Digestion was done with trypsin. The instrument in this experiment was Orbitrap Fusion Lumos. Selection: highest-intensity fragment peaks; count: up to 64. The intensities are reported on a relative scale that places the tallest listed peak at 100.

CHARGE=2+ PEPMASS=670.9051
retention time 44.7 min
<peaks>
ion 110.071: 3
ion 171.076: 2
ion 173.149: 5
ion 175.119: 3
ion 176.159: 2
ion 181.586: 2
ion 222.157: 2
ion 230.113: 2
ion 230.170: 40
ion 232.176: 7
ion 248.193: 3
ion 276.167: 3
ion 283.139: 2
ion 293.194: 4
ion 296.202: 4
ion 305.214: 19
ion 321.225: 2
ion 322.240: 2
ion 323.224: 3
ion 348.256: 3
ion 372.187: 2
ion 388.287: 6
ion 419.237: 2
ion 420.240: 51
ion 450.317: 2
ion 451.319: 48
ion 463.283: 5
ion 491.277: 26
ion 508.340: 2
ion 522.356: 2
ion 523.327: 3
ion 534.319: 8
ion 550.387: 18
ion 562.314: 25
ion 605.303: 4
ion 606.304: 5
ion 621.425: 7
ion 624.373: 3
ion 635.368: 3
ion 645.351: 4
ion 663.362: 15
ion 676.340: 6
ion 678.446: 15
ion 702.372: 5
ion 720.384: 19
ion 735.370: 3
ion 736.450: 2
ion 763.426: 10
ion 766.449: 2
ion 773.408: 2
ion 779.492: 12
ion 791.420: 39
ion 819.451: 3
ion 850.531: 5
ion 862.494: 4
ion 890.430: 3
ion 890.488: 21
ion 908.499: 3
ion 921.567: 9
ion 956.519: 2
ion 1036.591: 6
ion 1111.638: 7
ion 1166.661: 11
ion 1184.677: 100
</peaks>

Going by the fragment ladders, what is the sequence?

The precursor at m/z 670.9051 with charge 2+ has a neutral mass of 1339.796 Da.

y series, read from the C-terminus, starting from water plus a proton (19.018):
y1 451.319: +432.301 = K(+304.21)
y2 550.387: +99.068 = V
y3 621.425: +71.038 = A
y4 678.446: +57.021 = G
y5 779.492: +101.046 = T
y6 850.531: +71.039 = A
y7 921.567: +71.036 = A
Last y ion to whole peptide (MH+): 419.24 = D with the terminal +304.21

We read the b series from the N-terminus, starting from a proton (1.007):
b1 420.240: +419.233 = D with the terminal +304.21
b2 491.277: +71.037 = A
b3 562.314: +71.037 = A
b4 663.362: +101.048 = T
b5 720.384: +57.022 = G
b6 791.420: +71.036 = A
b7 890.488: +99.068 = V
MH+ minus water minus the last b ion: 432.30 = K(+304.21)

The matched peptide is (tmtpro)-DAATGAVK(tmtpro), calculated mass 1339.796 Da.

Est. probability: 99%
Interpreted peaks: 230.113 [internal ATG], 305.214 [tag ion], 420.240 [b1], 451.319 [y1], 463.283 [a2], 491.277 [b2], 534.319 [a3], 550.387 [y2], 562.314 [b3], 621.425 [y3], 635.368 [a4], 645.351 [b4-18], 663.362 [b4], 678.446 [y4], 702.372 [b5-18], 720.384 [b5], 763.426 [a6], 773.408 [b6-18], 779.492 [y5], 791.420 [b6], 850.531 [y6], 862.494 [a7], 890.488 [b7], 921.567 [y7]